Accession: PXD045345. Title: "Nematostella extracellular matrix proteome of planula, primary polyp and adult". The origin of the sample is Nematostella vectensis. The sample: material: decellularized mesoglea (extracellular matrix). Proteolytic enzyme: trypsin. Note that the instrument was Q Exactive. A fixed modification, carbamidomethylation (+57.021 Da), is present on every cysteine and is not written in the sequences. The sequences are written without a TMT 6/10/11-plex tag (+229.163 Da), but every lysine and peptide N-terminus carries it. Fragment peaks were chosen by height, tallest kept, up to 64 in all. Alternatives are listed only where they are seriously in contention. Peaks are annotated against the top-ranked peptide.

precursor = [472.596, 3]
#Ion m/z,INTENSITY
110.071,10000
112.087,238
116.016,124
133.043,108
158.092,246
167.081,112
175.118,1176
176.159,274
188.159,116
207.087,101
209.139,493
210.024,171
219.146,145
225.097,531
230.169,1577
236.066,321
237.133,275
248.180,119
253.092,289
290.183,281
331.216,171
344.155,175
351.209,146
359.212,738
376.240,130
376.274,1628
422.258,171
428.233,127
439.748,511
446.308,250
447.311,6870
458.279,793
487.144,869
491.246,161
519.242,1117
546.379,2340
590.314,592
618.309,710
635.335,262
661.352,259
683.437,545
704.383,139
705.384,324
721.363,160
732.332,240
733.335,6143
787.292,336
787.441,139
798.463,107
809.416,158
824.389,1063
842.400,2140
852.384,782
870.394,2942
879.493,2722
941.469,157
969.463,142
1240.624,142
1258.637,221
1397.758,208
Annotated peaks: H immonium 110.07, C(cam) immonium 133.04, int HV-28 209.14, int DH-28 225.10, intact tag 230.17, int HV 237.13, int DH 253.09, a1 331.22, b1 359.21, y1 376.27, y2 447.31, a2 491.25, b2 519.24, y3 546.38, a3 590.31, b3 618.31, y4 683.44, b4 733.34, y5 798.46, a5 842.40, b5-18 852.38, b5 870.39, a6 941.47, b6 969.46
Plausible peptides:
1. ECVDHVAK | secure, 99%
Modifications: only the fixed ones
Calculated monoisotopic mass: 1414.7644 Da
Matched intensity: 76%
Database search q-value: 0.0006
Species: Nematostella vectensis
Stretches of unproven order: none